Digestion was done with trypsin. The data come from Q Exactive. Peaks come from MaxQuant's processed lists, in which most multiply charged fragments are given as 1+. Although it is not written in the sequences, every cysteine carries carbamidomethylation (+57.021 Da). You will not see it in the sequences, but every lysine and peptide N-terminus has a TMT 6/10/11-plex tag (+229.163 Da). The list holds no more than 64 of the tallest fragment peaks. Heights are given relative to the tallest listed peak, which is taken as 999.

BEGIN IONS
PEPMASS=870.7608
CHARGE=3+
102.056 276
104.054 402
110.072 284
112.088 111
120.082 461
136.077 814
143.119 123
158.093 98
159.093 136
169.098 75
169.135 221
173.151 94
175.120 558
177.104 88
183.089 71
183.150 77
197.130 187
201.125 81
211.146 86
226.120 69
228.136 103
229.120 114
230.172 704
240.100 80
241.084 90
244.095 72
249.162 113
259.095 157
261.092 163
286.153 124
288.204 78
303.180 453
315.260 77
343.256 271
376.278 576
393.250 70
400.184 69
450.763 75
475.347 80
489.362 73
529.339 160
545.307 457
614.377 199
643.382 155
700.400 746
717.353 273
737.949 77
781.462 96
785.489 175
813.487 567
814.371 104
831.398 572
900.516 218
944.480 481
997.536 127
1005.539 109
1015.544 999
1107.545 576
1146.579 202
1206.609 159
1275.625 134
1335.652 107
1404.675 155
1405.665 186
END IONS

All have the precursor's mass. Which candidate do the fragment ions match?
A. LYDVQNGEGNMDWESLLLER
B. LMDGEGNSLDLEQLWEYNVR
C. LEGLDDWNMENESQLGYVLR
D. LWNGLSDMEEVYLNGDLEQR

D, that is, LWNGLSDMEEVYLNGDLEQR. How many b and y ions does each candidate match? 3 for A, 4 for B, 3 for C and 19 for D.

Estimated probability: 99%
Assigned peaks: 175.120 y1; 303.180 y2; 545.307 y4; 717.353 y6; 831.398 y7; 944.480 y8; 1107.545 y9; 1206.609 y10; 1335.652 y11; 343.256 b1; 529.339 b2; 643.382 b3; 700.400 b4; 813.487 b5; 900.516 b6; 1015.544 b7; 1146.579 b8; 1275.625 b9; 1404.675 b10; 158.093 y1-NH3; 286.153 y2-NH3; 814.371 y7-NH3; 997.536 b7-H2O; 315.260 a1; 785.489 a5; 201.125 int. LS; 228.136 int. LN; 229.120 int. EV; 241.084 int. EE-H2O; 259.095 int. EE; 261.092 int. ME; 400.184 int. LNGD; 102.056 imm E; 104.054 imm M; 112.088 imm R-NH3; 136.077 imm Y; 159.093 imm W; 230.172 cleaved tag